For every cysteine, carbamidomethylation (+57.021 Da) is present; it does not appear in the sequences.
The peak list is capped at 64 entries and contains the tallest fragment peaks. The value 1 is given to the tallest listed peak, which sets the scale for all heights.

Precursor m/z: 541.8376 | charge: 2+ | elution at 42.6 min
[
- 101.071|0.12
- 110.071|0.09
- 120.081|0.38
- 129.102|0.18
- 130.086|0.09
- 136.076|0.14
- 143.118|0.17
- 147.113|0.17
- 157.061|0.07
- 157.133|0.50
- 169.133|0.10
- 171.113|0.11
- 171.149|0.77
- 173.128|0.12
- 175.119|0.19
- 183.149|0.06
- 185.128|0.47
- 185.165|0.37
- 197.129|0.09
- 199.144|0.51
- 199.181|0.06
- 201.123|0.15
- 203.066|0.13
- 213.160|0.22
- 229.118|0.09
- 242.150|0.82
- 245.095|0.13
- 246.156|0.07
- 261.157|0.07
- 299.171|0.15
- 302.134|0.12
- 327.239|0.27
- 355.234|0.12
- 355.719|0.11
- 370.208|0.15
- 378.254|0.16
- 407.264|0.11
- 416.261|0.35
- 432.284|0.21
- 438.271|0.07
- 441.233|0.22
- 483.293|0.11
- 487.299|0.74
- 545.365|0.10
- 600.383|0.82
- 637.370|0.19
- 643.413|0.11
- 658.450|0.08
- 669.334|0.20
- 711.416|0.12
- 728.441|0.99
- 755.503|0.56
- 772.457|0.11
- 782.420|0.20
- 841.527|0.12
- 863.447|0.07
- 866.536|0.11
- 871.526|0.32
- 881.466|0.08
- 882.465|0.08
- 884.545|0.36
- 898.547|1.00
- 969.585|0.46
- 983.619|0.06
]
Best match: IAGLQIAGLAR - very high
Elemental formula: C48H87N15O13
Monoisotopic mass: 1081.6608 Da
From protein: Chaperone protein ClpB (clpB, A0ABY3H8Q1)
Species: Streptomyces albidoflavus
Order not fixed by the main ion series: G8-L9
Fragment ions: y9+ 898.547, y7+ 728.441, y6+ 600.383, b3+ 242.150, y5+ 487.299, a2+ 157.133, b2+ 185.128, y10+ 969.585, y4+ 416.261, a4+ 327.239, y1+ 175.119, int(GL-CO) 143.118, int(GLQ) 299.171, int(AGLQ) 370.208, y8+ 841.527, imm Q 101.071, y7-NH3+ 711.416, b4+ 355.234, b5+ 483.293, int(GL) 171.113, y2+ 246.156
Probably mixed in: VVEPLITLAK, 2+, precursor 541.84. Ions: y1+ 147.113, b2+ 199.144, y4+ 432.284, y5+ 545.365, y6+ 658.450, y7+ 755.503, y8+ 884.545, y9+ 983.619

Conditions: Cleaved with trypsin. Instrument: Orbitrap Exploris 480; fragmentation: HCD.